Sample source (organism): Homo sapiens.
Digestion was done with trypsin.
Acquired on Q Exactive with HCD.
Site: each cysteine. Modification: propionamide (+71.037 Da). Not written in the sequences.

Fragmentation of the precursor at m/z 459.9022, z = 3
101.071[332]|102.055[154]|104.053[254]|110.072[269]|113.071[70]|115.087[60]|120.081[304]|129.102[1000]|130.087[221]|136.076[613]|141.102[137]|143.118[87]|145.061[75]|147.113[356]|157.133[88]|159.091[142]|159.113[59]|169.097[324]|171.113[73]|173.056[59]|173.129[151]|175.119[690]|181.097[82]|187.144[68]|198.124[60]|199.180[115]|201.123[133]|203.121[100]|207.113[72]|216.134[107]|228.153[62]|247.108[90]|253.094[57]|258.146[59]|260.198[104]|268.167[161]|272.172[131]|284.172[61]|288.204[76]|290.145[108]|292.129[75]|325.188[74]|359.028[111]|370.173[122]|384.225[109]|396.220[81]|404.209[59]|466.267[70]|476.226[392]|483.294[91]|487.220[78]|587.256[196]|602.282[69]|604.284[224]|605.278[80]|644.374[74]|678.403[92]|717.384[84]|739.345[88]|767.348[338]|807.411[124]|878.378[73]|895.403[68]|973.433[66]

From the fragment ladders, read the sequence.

Precursor record: m/z 459.9022 | charge 3+ | neutral mass 1376.685 Da.

Reading the y ions from the C-terminus, with water plus a proton (19.018) as the start:
y1 175.119: +156.101 = R
y2 290.145: +115.026 = D
y3 476.226: +186.081 = W
y4 604.284: +128.058 = Q
y5 767.348: +163.064 = Y
y6 895.403: +128.055 = Q
End of the y ladder to MH+: 482.29 = a stretch of undetermined residues

Reading the b ions from the N-terminus, with a proton (1.007) as the start:
b2 216.134: +215.127 = maybe K + S; order not shown
b4 384.225: +168.091 = maybe A + P; order not shown
b5 483.294: +99.069 = V

So far the sequence reads [215.127][168.091]VQYQWDR, with masses in place of the unread parts.

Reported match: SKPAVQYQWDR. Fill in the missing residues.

SK weighs 215.127, for the gap of 215.127.
PA weighs 168.090, for the gap of 168.091.
The whole peptide comes to 1376.684 Da, against 1376.685 measured.

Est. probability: 0.98
Explained peaks:
Q immonium 101.071
Y immonium 136.076
W immonium 159.091
y1 175.119
b2-18 198.124
b2 216.134
PAV internal 268.167
y2 290.145
b4 384.225
b5-17 466.267
y3 476.226
b5 483.294
y4-17 587.256
y4 604.284
y5 767.348
y6-17 878.378
y6 895.403